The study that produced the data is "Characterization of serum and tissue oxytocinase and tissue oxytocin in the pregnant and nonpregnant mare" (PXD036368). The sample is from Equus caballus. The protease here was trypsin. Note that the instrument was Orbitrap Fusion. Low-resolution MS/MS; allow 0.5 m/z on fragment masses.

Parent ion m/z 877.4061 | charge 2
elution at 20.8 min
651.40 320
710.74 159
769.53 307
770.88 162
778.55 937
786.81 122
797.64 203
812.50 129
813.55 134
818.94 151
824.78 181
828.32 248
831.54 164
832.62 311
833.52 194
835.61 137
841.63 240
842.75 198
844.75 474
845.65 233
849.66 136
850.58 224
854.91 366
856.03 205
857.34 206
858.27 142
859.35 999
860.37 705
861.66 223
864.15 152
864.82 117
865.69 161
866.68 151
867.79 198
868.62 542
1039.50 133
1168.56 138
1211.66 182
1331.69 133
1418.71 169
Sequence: VVHSYEELEDNYTR
P(correct): 0.99
Mods: none
Formula: C76H112N20O28
Monoisotopic mass: 1752.7955 Da
Precursor mass error: +1.2 ppm
Cleavages seen: 8 of 13
Protein: Pyruvate carboxylase (PC, A0A5F5PVH8)
Taxon: Equus caballus
Residues whose order the peaks leave open: E9-R14
Fragment ions:
778.55: y12^2
868.62: parent-18^2
844.75: b7
828.32: y13^2
845.65: b7 isotope
797.64: y6
1418.71: y11
1168.56: y9
1039.50: y8
1331.69: y10